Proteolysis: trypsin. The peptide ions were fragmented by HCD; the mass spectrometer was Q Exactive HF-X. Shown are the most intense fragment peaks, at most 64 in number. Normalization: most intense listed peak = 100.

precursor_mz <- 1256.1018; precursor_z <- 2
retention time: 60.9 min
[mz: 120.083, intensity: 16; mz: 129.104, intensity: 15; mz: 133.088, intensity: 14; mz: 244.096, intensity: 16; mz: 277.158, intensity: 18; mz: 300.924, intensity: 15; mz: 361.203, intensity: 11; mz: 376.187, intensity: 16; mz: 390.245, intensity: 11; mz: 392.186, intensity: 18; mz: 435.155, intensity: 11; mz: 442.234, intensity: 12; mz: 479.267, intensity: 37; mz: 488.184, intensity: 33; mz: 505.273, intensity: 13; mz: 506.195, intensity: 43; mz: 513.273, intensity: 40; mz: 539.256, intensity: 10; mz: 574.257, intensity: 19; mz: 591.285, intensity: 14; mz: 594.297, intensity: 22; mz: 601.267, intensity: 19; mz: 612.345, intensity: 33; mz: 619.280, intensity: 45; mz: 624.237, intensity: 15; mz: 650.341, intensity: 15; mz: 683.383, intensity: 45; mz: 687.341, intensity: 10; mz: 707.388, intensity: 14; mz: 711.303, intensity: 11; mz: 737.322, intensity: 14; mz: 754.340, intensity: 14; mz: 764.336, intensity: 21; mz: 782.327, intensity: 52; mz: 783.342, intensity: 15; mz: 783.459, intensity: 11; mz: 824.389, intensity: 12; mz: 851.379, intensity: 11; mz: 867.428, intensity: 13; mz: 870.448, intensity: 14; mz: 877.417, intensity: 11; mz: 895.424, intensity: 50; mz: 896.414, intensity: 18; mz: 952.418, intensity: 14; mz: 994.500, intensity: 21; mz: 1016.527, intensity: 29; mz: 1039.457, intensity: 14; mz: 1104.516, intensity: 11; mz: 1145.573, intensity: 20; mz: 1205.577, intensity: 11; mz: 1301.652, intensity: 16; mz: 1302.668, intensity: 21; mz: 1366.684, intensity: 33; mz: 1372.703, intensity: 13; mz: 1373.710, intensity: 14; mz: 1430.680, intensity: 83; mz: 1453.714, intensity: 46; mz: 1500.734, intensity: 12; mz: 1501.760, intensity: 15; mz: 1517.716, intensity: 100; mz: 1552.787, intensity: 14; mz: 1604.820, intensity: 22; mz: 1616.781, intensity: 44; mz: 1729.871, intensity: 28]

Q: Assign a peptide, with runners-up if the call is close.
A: AGDFDLYLVSPQTSM[Oxidation]YLDGFQK
Estimated probability: 0.99
Other contenders: n/a

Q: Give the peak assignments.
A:
120.083: Imm-F
129.104: y1-H2O
244.096: b3
277.158: int LY
390.245: int LYL
392.186: int DLY
435.155: int GDFD
479.267: y4
488.184: b5-H2O
505.273: int DLYL
506.195: b5
539.256: int FDLY
591.285: a6
594.297: y5
601.267: b6-H2O
619.280: b6
707.388: y6
764.336: b7-H2O
870.448: y7
877.417: b8-H2O
895.424: b8
994.500: b9
1104.516: y9
1366.684: y12-CH4SO
1430.680: y12
1453.714: y13-CH4SO
1517.716: y13
1552.787: y14-CH4SO
1616.781: y14
1729.871: y15